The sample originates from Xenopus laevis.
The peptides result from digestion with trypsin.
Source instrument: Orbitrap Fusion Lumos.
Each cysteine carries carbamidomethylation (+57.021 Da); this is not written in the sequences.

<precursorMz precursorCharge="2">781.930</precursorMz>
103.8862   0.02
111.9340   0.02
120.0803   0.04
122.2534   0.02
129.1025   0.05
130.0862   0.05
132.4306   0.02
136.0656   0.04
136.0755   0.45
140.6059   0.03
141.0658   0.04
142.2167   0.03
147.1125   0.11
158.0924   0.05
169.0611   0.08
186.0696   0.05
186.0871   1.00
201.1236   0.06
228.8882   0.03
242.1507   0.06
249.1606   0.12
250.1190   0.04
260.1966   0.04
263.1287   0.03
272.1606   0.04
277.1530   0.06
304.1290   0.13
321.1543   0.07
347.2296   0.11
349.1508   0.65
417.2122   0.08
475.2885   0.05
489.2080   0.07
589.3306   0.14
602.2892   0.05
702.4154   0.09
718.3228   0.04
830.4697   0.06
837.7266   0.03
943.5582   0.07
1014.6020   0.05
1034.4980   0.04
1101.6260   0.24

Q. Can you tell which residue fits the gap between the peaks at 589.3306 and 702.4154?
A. The gap comes to 113.0848. The residue that fits is leucine or isoleucine (L/I), residue mass 113.0841.

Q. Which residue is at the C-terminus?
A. Lysine, symbol K.

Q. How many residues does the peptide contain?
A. Its length is 14 residues.

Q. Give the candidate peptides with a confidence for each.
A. {"ANYISALQLNQSLK": "99%"}

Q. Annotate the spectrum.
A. y1-H2O 129.1025; y1-NH3 130.0862; imm Y 136.0755; y1 147.1125; a2 158.0924; b2-NH3 169.0611; b2 186.0871; internal IS 201.1236; internal LQ 242.1507; internal YI-CO 249.1606; y2 260.1966; internal ISA 272.1606; internal YI 277.1530; a3 321.1543; y3 347.2296; b3 349.1508; y4 475.2885; y5 589.3306; b6-H2O 602.2892; y6 702.4154; y7 830.4697; y8 943.5582; y9 1014.6020; y10 1101.6260

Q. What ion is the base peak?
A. The ion b2 gives the peak at m/z 186.0871; it corresponds to the first 2 residues (AN), charge 1+.

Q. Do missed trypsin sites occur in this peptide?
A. There are none.